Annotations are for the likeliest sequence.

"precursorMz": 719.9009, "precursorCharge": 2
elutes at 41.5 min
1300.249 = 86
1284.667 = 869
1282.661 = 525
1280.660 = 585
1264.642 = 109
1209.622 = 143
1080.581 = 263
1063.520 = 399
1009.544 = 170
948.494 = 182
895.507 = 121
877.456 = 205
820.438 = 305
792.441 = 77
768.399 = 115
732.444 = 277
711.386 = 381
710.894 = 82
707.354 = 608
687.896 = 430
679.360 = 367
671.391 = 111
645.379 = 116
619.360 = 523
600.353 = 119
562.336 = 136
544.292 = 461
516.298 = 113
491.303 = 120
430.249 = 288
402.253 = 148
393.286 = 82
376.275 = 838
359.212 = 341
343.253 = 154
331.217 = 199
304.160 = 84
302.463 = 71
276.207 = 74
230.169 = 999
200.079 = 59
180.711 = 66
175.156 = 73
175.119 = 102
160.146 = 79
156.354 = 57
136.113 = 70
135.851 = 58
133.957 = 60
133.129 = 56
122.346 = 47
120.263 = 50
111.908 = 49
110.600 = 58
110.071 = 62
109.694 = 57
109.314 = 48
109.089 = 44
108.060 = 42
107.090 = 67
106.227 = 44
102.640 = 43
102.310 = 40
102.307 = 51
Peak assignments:
376.275	y1
491.303	y2
562.336	y3
619.360	y4
732.444	y5
895.507	y6
1009.544	y7
1080.581	y8
359.212	b1
430.249	b2
544.292	b3
707.354	b4
820.438	b5
877.456	b6
948.494	b7
1063.520	b8
331.217	a1
402.253	a2
516.298	a3
679.360	a4
792.441	a5
710.894	parent-H2O 2+
711.386	parent-NH3 2+
230.169	cleaved tag
Peptide: [+229.1629]-EANYIGADK[+229.1629]
Assignment confidence: confident, 99%
Lower-ranked matches: none
Modified residues: a TMT 6/10/11-plex tag on the N-terminus and a TMT 6/10/11-plex tag on K9; Molecular formula: C58[13C]8H105N13[15N]2O20; Calculated mass: 1437.7869 Da; Share of listed intensity explained: 60%; Bond coverage: 8 of 8; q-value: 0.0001

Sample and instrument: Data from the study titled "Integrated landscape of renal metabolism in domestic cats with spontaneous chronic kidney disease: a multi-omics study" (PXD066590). The origin of the sample is Felis catus. Proteolysis: trypsin. MS used: Orbitrap Fusion Lumos.